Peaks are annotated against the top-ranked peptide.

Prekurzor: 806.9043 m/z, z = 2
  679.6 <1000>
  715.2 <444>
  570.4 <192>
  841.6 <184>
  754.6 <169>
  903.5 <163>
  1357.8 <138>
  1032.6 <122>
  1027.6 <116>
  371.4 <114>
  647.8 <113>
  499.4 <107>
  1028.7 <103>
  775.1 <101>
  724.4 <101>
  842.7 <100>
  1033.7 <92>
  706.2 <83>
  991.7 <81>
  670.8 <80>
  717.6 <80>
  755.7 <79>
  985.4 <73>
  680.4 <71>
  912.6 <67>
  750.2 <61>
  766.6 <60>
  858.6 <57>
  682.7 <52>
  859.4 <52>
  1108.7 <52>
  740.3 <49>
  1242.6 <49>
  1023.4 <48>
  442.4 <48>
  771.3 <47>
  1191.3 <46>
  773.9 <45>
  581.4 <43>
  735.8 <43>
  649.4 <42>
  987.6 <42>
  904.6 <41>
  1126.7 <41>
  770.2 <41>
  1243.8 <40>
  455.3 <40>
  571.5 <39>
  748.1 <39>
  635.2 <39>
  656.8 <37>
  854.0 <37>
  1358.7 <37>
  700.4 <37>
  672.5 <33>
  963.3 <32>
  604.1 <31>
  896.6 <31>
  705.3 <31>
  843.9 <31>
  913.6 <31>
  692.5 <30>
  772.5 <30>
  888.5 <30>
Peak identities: 371.4 [y3] | 442.4 [y4] | 499.4 [y5] | 570.4 [y6] | 717.6 [y7] | 903.5 [y9] | 1032.6 [y10] | 1357.8 [y13] | 679.6 [y13^2] | 715.2 [y14^2] | 581.4 [b6] | 896.6 [b9] | 1242.6 [b13] | 700.4 [y7-NH3] | 692.5 [b7-H2O] | 571.5 [y6 iso1] | 904.6 [y9 iso1] | 1033.7 [y10 iso1] | 1358.7 [y13 iso1]
Proposed sequence: IAAPDLEDAM(ox)AGAPVR
Match probability: 99%
Also possible: nothing close
Modifications: oxidation on M10 | Calculated mass: 1611.7927 Da | Mass error: +0.9 ppm | Matched intensity: 50% | Species: Haloferax volcanii | Precursor neutral mass: 1611.794 Da | Order taken from the database: I1-A2, P4-L6, D8-A9, P14-R16

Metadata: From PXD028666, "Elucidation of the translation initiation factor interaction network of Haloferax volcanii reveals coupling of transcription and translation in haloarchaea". Organism(s): Haloferax volcanii. Sample details: material: cytoplasmic extract, nickel affinity eluate; extract: His6-tag co-affinity isolation, tryptic digest. Enzymatic digestion was performed using trypsin. Instrument = LTQ Orbitrap Velos; fragmentation = CID. Fragment masses are of low resolution, good to about 0.5 m/z.